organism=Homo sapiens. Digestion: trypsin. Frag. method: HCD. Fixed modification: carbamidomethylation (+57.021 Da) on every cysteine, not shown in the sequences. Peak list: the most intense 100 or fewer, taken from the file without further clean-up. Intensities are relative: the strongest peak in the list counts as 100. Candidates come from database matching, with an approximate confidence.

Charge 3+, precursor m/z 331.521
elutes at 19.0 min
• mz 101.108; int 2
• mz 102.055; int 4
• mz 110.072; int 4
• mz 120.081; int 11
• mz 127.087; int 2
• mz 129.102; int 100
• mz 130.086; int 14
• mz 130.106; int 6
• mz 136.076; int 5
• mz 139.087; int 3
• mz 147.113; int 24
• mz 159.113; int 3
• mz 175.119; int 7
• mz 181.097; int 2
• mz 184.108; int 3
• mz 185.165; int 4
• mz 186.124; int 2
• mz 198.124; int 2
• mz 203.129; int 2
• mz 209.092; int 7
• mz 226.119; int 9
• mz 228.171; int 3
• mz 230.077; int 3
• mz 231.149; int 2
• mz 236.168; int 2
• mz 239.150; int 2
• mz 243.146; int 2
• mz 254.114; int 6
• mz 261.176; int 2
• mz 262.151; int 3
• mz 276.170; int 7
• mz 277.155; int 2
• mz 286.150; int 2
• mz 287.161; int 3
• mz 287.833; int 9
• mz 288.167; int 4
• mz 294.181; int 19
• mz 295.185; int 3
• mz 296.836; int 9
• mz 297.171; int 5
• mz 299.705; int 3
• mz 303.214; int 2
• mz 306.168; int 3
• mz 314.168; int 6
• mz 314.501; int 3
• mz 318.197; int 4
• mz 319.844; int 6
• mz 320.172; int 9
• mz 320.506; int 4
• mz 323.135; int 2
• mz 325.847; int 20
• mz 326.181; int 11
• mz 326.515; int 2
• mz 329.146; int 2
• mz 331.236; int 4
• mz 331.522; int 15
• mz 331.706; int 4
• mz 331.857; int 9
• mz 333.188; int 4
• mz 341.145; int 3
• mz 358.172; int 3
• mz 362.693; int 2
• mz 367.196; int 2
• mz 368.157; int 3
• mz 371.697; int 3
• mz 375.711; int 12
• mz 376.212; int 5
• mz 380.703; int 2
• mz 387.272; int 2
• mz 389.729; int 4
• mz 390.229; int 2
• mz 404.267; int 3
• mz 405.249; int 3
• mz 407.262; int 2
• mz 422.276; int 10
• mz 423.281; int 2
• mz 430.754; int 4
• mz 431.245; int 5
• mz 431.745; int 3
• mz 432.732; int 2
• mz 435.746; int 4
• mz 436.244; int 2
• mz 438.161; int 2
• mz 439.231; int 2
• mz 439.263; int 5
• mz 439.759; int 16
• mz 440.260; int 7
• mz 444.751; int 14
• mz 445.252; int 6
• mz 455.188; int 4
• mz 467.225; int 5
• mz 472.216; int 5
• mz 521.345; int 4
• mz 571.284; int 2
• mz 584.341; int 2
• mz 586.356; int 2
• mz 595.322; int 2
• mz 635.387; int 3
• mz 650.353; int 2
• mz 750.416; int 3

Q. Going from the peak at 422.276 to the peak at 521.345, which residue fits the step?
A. Difference 99.069, in line with valine (V) (residue mass 99.068).

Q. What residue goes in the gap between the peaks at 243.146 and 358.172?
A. The interval measures 115.026 and matches aspartate (D), residue mass 115.027.

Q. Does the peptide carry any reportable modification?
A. No modifications to list.

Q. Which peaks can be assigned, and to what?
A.
y1-H2O	129.102
y1	147.113
prec-NH3+++	325.847
y2	294.181
y7++	439.759
prec+++	331.522
y1-NH3	130.086
y6++	375.711
immonium F	120.081
prec-NH3+++ iso1	326.181
y3	422.276
prec+++ iso1	331.857
b2-NH3	226.119
y2-H2O	276.170
y7++ iso1	440.260
y1-H2O iso1	130.106
y6++ iso1	376.212
y7-NH3++	431.245
b4	472.216
y4	521.345
b4-NH3	455.188
y5++	318.197
y7-H2O++	430.754
y5	635.387
y6	750.416
y3-H2O	404.267
y2 iso1	295.185
b3	358.172
b3-NH3	341.145
y3-NH3	405.249
y7-NH3++ iso1	431.745
y3 iso1	423.281
b2	243.146
b5	571.284
immonium K	101.108
y4++	261.176
y6-NH3++	367.196
int(DNV)	329.146
prec-NH3+++ iso2	326.515
y3-NH3++	203.129
y2-NH3	277.155

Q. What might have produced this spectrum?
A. NKDNVKFK [high, 99%]

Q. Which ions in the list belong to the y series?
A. y1, y2, y3, y4, y5, y6 and y7.

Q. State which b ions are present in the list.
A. b2, b3, b4 and b5.

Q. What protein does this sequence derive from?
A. Large ribosomal subunit protein eL38 (RPL38, P63173), residues 28 to 35.

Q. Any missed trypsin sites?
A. Missed sites: 2, after K2 and K6.